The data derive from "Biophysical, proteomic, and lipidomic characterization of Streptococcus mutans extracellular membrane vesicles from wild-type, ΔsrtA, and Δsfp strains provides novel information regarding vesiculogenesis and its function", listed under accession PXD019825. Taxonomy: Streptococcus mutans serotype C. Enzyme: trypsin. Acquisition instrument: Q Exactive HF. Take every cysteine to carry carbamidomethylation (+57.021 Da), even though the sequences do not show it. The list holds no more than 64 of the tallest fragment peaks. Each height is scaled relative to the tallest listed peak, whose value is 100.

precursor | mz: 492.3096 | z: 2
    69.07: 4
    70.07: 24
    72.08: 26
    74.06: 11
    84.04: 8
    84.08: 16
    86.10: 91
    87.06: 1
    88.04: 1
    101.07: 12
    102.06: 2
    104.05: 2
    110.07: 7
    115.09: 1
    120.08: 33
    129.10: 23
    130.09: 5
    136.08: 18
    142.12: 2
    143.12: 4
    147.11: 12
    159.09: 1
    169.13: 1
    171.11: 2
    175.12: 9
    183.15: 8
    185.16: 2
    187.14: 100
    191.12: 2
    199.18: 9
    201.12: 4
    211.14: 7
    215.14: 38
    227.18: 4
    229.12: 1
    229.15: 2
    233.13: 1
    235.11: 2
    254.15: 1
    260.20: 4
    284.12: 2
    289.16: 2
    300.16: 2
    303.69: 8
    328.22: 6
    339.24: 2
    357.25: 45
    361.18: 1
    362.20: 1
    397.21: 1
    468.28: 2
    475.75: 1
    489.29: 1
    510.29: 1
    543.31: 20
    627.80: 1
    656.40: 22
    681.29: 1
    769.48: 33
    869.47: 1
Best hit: TLLLGEPLK
Match confidence: 0.99
PTMs: none
Calculated mass: 982.6063 Da
Mass error: -1.7 ppm
Matched intensity: 77%
Bonds covered: 6 of 8
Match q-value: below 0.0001
Species: Streptococcus mutans
Measured neutral mass: 982.605 Da
Order not shown by the fragments: T1-L2, G5-E6
Fragment ions:
147.11  y1
260.20  y2
357.25  y3
543.31  y5
656.40  y6
769.48  y7
215.14  b2
328.22  b3
129.10  y1-H2O
130.09  y1-NH3
339.24  y3-H2O
468.28  y4-H2O
74.06  a1
187.14  a2
143.12  int(LG-CO)
171.11  int(LG)
183.15  int(PL-CO)
199.18  int(LL-CO)
211.14  int(PL)
227.18  int(LL)
284.12  int(GEP)
300.16  int(LGE)
397.21  int(LGEP)
70.07  imm P
84.04  imm E-H2O
84.08  imm K-NH3
86.10  imm L/I
102.06  imm E